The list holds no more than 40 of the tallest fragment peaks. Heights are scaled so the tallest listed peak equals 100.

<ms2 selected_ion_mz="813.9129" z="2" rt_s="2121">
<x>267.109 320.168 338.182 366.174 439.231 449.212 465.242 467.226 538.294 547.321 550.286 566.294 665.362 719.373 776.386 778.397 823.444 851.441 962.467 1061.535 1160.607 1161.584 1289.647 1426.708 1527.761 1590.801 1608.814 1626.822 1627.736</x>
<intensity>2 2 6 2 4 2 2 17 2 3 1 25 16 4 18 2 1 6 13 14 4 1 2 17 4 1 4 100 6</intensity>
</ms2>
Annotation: 1626.822 (p); 566.294 (b5); 776.386 (y8); 1426.708 (y13); 467.226 (b4); 665.362 (b6); 1061.535 (y10); 962.467 (y9); 338.182 (b3); 851.441 (b7); 1527.761 (y14); 719.373 (y7); 439.231 (a4); 1160.607 (y11); 547.321 (y5); 538.294 (a5); 1289.647 (y12); 267.109 (internal HE); 449.212 (b4-H2O); 320.168 (b3-H2O); 823.444 (a7)
ID: VTHEVVWGGDASITR
Confidence: 0.99
PTMs: none | Calculated monoisotopic mass: 1625.8162 Da | Precursor mass error: -3.0 ppm | Matched intensity: 93% | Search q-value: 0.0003 | Precursor neutral mass: 1625.811 Da | Termini: one end was not made by the enzyme

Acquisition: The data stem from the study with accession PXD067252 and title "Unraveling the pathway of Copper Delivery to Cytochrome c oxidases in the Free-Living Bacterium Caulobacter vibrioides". The sample analysed here came from Caulobacter vibrioides NA1000. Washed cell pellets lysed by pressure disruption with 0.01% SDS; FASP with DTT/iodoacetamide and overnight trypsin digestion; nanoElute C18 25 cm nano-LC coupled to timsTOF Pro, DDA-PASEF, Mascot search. Sample details: strain: NA1000; material: whole cells. The protein sample was treated with trypsin for digestion. Mass spectrometer used: timsTOF Pro.